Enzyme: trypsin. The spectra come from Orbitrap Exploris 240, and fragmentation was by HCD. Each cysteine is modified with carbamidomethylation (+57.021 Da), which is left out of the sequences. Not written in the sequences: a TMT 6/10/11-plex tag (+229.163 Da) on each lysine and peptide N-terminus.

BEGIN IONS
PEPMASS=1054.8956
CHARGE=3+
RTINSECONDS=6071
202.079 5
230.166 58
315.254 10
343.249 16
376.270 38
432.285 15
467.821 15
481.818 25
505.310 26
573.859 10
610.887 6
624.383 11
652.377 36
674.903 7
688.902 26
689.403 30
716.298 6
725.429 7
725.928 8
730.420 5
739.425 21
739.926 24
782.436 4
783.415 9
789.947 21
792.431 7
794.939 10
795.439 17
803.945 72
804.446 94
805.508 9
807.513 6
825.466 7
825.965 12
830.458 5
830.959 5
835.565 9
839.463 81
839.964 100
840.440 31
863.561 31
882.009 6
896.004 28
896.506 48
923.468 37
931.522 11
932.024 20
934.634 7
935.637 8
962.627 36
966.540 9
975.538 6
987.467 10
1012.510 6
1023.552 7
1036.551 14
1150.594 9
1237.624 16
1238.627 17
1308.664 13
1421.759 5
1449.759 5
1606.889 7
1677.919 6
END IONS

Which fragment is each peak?
y1	376.270
y2	505.310
y3	652.377
y4	783.415
y5	840.440
y6	987.467
b1	343.249
b3	863.561
b3^2+	432.285
b4	962.627
b4^2+	481.818
b6^2+	573.859
b7^2+	624.383
b8^2+	688.902
b9^2+	739.425
b10	1606.889
b10^2+	803.945
b11	1677.919
b11^2+	839.463
b12^2+	896.004
b13^2+	931.522
y6-CH4SO	923.468
y7-CH4SO	1036.551
y8-CH4SO	1150.594
y9-CH4SO	1237.624
y10-CH4SO	1308.664
b9-H2O^2+	730.420
b10-H2O^2+	794.939
b10-NH3^2+	795.439
b11-H2O^2+	830.458
b15-NH3^2+	1023.552
a1	315.254
a3	835.565
a4	934.634
internal SN	202.079
cleaved tag	230.166
b8^2+ M+1	689.403
b9^2+ M+1	739.926
b10^2+ M+1	804.446
b11-H2O^2+ M+1	830.959
b11^2+ M+1	839.964
b12^2+ M+1	896.506
b13^2+ M+1	932.024
a4 M+1	935.637
y9-CH4SO M+1	1238.627

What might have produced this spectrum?
IYKVPSTETEALASNLM(ox)GMFEK
Match confidence: very high, 99%

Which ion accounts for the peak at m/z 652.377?
m/z 652.377 is labelled y3, which refers to the last 3 residues (FEK), charge 1+.